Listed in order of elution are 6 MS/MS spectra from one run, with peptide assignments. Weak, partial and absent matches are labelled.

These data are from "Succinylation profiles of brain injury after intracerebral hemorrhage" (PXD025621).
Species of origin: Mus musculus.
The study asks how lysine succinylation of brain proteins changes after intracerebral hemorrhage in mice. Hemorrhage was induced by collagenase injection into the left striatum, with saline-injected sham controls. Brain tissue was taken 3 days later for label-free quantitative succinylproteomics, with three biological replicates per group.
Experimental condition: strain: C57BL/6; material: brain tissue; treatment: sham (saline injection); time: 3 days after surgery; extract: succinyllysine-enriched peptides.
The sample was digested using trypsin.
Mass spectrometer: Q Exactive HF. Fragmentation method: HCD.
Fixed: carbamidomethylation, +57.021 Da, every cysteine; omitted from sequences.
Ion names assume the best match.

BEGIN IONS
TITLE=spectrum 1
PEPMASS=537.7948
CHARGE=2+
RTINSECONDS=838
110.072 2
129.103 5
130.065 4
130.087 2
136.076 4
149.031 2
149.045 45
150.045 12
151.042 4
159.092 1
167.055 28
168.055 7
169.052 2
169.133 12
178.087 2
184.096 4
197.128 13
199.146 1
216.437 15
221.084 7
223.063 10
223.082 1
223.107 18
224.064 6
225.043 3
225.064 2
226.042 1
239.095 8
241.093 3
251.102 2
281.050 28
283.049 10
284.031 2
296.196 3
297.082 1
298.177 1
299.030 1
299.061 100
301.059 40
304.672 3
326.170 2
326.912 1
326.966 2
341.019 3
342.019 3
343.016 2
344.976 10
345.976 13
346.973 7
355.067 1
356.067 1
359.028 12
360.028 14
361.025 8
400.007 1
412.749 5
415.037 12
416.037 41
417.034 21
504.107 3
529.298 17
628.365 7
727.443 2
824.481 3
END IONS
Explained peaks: y1-18 (129.103) | y1-17 (130.087) | immonium Y (136.076) | a2 (223.107) | b2 (251.102) | y7^2 (412.749) | y4 (529.298) | y5 (628.365) | y6 (727.443) | y7 (824.481)
Interpretation: SYPVVPK[Succinyl]GK
Posterior probability: 0.40

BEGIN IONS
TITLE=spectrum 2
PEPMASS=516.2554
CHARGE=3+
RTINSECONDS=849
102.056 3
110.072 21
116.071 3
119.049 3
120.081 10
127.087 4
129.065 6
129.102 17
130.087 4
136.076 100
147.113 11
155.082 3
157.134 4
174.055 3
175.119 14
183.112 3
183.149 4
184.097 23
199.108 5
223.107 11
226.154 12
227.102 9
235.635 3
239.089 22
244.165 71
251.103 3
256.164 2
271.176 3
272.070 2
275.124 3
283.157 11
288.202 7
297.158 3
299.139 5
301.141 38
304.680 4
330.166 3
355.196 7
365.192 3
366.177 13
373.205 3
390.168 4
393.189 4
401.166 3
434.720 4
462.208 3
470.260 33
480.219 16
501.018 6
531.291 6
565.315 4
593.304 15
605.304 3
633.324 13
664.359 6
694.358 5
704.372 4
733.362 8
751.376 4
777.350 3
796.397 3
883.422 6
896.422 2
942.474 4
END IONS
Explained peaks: immonium E (102.056) | immonium H (110.072) | y1-18 (129.102) | y1-17 (130.087) | immonium Y (136.076) | y1 (147.113) | int(PE-28) (199.108) | int(SY-28) (223.107) | y2-18 (226.154) | int(PE) (227.102) | y4^2 (235.635) | y2 (244.165) | int(SY) (251.103) | b4^2 (297.158) | y3-18 (355.196) | int(HNL) (365.192) | b2 (366.177) | y3 (373.205) | int(YPE) (390.168) | b3-18 (462.208) | y4 (470.260) | b3 (480.219) | b4 (593.304) | y5 (633.324) | b6-18 (733.362) | b6 (751.376) | y6 (796.397) | y7 (883.422) | b7-18 (896.422)
Interpretation: K[Succinyl]HNLASYYPEPK
Posterior probability: 0.90
Formula: C71H103N17O22; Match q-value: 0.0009; Stretches of unproven order: K1-H2

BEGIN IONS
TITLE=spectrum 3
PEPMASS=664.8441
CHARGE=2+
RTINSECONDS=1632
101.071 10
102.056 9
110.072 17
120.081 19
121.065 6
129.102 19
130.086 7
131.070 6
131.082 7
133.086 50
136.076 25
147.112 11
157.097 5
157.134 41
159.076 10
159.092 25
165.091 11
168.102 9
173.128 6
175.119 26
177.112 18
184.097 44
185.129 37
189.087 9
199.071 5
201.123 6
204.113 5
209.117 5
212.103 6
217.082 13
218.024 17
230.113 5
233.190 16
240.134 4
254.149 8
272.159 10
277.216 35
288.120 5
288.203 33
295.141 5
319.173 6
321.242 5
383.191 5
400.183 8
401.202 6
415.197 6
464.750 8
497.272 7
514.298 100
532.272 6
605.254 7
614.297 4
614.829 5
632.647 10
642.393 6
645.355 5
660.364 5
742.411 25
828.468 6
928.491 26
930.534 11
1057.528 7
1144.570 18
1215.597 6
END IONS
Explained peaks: immonium E (102.056) | int(AS-28) (131.082) | a2 (157.134) | int(AS) (159.076) | immonium W (159.092) | y1 (175.119) | b2 (185.129) | int(SE-28) (189.087) | int(SE-18) (199.071) | int(SE) (217.082) | b3-18 (254.149) | b3 (272.159) | int(ASE) (288.120) | y2 (288.203) | b4-18 (383.191) | b4 (401.202) | int(WK[Succinyl]) (415.197) | y6^2 (464.750) | y4-17 (497.272) | y4 (514.298) | y5 (742.411) | y6 (928.491) | y7 (1057.528) | y8 (1144.570) | y9 (1215.597)
Interpretation: LASEWK[Succinyl]PEIR
Posterior probability: 0.90
Formula: C60H93N15O19; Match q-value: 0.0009; Stretches of unproven order: P7-E8

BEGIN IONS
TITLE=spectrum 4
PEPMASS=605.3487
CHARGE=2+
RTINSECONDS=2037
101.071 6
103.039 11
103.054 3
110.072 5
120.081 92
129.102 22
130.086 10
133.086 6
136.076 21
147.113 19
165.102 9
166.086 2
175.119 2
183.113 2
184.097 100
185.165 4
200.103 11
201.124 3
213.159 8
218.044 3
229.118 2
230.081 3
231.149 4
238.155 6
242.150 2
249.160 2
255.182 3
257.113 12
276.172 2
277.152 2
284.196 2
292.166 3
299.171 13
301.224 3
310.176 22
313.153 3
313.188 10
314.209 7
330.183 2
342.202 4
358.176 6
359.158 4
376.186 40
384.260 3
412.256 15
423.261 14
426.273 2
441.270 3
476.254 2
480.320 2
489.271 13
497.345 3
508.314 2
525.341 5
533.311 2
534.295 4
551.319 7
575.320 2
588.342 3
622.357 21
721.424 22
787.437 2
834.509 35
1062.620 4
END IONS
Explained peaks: immonium Q (101.071) | immonium F (120.081) | y1-18 (129.102) | y1-17 (130.086) | immonium Y (136.076) | y1 (147.113) | int(LV-28) (185.165) | int(AQ) (200.103) | int(LV) (213.159) | int(QL) (242.150) | int(LVA) (284.196) | y2-18 (292.166) | int(VAQ) (299.171) | y2 (310.176) | int(AQL) (313.188) | int(K[Succinyl]L-28) (314.209) | int(K[Succinyl]L) (342.202) | b2-18 (358.176) | b2-17 (359.158) | b2 (376.186) | int(LVAQ) (412.256) | y3 (423.261) | int(K[Succinyl]LV) (441.270) | b3 (489.271) | y4-18 (533.311) | y4-17 (534.295) | y4 (551.319) | b4 (588.342) | y5 (622.357) | y6 (721.424) | b6 (787.437) | y7 (834.509) | y8 (1062.620)
Interpretation: FK[Succinyl]LVAQLYK
Posterior probability: 0.90
Formula: C59H92N12O15; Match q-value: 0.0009; Stretches of unproven order: none

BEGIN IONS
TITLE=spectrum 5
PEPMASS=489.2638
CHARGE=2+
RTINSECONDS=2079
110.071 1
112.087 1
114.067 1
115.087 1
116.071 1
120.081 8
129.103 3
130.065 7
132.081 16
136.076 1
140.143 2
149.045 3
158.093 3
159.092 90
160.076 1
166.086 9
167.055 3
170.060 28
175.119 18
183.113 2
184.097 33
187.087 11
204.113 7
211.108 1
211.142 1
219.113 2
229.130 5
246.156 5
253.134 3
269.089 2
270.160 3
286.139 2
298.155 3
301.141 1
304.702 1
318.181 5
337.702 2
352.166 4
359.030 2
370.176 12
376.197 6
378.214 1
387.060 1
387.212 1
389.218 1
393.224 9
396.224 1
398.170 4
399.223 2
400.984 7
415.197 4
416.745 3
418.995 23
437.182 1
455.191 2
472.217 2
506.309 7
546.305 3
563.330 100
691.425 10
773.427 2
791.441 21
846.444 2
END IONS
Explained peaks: immonium R-17 (112.087) | immonium F (120.081) | y1-17 (158.093) | immonium W (159.092) | y1 (175.119) | int(FA) (219.113) | y2-17 (229.130) | y2 (246.156) | int(K[Succinyl]G) (286.139) | int(GLF) (318.181) | y3-17 (376.197) | int(GLFA) (389.218) | y3 (393.224) | y6^2 (396.224) | b2-17 (398.170) | int(K[Succinyl]GL) (399.223) | b2 (415.197) | b3-17 (455.191) | b3 (472.217) | y4 (506.309) | y5-17 (546.305) | y5 (563.330) | y6 (791.441)
Interpretation: WK[Succinyl]GLFAR
Posterior probability: 0.90
Formula: C47H68N12O11; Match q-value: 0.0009; Stretches of unproven order: none

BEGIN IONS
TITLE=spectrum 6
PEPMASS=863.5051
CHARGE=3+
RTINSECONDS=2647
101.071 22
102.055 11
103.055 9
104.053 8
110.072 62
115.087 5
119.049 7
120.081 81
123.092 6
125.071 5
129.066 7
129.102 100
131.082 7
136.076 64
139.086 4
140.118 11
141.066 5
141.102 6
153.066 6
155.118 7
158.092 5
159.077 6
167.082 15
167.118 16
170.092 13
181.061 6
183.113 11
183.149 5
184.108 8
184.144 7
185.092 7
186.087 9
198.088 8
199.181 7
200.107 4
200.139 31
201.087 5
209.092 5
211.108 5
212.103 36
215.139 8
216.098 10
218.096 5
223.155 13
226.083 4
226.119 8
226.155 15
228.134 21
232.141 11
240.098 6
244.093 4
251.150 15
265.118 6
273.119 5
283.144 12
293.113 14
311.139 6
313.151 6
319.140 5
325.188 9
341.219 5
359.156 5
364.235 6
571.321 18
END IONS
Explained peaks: immonium E (102.055) | y1-17 (158.092) | b2 (215.139) | y2 (232.141) | b5 (571.321)
Interpretation: TLAERSRPGLVLPAAALGAGRNALGR at M+1
Posterior probability: 0.50